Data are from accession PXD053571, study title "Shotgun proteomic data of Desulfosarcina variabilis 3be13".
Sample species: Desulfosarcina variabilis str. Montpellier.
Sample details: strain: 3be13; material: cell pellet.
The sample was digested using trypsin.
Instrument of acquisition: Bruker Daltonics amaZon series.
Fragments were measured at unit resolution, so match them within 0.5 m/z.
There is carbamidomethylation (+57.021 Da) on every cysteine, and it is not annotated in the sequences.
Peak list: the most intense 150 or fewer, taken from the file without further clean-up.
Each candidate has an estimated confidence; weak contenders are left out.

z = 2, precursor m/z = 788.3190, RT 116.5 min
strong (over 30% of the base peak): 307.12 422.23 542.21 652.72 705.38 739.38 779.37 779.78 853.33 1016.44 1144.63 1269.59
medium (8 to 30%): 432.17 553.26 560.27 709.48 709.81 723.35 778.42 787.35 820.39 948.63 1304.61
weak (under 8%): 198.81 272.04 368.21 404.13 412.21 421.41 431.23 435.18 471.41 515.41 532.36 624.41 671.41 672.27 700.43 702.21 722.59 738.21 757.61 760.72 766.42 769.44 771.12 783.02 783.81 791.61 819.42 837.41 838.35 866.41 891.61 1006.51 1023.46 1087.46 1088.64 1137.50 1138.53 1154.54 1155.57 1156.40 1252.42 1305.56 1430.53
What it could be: {"TGLCGAYNWMDCK": 0.99}
Mods: only the fixed ones
Precursor mass error: -5.2 ppm
Fragment annotation:
* 307.12 = y2
* 422.23 = y3
* 432.17 = b4
* 532.36 = a6
* 542.21 = b6-18
* 553.26 = y4
* 560.27 = b6
* 652.72 = y10^2
* 705.38 = b7-18
* 709.48 = y11^2
* 723.35 = b7
* 739.38 = y5
* 779.78 = precursor-18^2
* 819.42 = b8-18
* 820.39 = b8-17
* 837.41 = b8
* 853.33 = y6
* 1006.51 = b9-17
* 1016.44 = y7
* 1023.46 = b9
* 1087.46 = y8
* 1137.50 = b10-17
* 1144.63 = y9
* 1154.54 = b10
* 1269.59 = b11
* 1304.61 = y10
* 1305.56 = y10+i